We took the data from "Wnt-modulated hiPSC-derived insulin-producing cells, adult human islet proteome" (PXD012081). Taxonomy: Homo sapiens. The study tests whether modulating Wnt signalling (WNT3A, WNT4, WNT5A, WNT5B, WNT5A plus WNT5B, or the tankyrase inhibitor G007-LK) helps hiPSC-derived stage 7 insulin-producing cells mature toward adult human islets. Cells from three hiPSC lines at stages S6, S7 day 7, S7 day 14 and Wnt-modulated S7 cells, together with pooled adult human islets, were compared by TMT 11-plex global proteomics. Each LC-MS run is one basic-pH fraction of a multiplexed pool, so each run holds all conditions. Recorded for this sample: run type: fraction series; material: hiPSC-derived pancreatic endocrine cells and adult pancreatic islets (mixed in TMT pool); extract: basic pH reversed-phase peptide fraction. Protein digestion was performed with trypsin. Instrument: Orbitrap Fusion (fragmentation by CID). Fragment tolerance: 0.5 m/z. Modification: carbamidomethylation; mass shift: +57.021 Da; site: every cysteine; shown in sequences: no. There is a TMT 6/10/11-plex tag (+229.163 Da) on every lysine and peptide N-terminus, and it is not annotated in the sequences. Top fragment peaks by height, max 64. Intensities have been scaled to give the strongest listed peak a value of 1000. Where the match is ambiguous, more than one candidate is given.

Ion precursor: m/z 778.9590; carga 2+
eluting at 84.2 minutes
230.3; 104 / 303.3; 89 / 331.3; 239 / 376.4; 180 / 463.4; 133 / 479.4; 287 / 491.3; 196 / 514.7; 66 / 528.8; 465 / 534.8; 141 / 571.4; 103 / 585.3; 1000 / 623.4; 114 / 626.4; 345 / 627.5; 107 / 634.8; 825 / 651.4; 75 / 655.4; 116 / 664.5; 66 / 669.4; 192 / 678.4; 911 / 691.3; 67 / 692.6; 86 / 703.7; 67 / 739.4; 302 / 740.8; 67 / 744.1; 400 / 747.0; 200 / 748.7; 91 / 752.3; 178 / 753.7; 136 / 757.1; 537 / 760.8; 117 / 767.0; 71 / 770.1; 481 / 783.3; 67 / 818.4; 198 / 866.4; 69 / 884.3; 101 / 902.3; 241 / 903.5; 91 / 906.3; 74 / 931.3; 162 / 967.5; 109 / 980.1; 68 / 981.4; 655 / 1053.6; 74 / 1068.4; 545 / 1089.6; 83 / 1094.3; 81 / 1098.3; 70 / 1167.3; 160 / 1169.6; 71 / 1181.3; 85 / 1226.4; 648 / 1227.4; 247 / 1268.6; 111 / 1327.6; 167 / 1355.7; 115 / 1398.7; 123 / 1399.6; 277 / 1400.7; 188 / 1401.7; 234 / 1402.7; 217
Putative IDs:
1. TPNLYIYSK 0.99
PTMs: only the fixed ones | Monoisotopic mass: 1555.9016 Da | Precursor mass error: +1.2 ppm | Explained intensity: 26% | Taxon: Homo sapiens | Precursor neutral mass: 1555.903 Da
Fragment ions:
303.3	a1
331.3	b1
376.4	y1
463.4	y2
626.4	y3
627.5	y3 13C
655.4	b4
739.4	y4
770.1	prec-H2O^2
818.4	b5
902.3	y5
903.5	y5 13C
931.3	b6
1226.4	y8
1227.4	y8 13C